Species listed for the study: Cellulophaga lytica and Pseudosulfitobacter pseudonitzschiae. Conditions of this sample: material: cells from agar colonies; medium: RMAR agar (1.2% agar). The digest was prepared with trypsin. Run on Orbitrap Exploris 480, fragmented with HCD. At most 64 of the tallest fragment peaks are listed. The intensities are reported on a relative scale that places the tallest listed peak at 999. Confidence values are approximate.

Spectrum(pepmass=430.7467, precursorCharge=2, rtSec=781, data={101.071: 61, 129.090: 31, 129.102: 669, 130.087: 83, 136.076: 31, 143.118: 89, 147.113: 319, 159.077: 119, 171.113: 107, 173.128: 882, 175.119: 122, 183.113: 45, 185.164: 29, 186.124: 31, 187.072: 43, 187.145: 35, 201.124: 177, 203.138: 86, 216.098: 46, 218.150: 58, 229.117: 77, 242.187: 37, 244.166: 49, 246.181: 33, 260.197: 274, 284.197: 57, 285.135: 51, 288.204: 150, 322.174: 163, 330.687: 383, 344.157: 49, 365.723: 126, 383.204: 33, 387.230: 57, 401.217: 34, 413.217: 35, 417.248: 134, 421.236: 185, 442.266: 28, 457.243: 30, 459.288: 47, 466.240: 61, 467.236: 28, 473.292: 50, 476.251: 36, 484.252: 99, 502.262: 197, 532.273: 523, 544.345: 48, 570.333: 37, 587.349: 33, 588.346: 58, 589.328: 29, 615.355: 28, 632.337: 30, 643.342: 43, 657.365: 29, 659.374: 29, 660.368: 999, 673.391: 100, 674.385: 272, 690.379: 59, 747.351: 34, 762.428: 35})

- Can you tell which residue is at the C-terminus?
  Arginine, written R.

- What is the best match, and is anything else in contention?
  SIKDELR
Confidence in the match: very strong

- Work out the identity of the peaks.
  a2 at 173.128 | y1 at 175.119 | b2-H2O at 183.113 | b2 at 201.124 | internal IK at 242.187 | y2 at 288.204 | y5-NH3 2+ at 322.174 | y5 2+ at 330.687 | y6 2+ at 387.230 | y3 at 417.248 | y4 at 532.273 | y5-NH3 at 643.342 | y5 at 660.368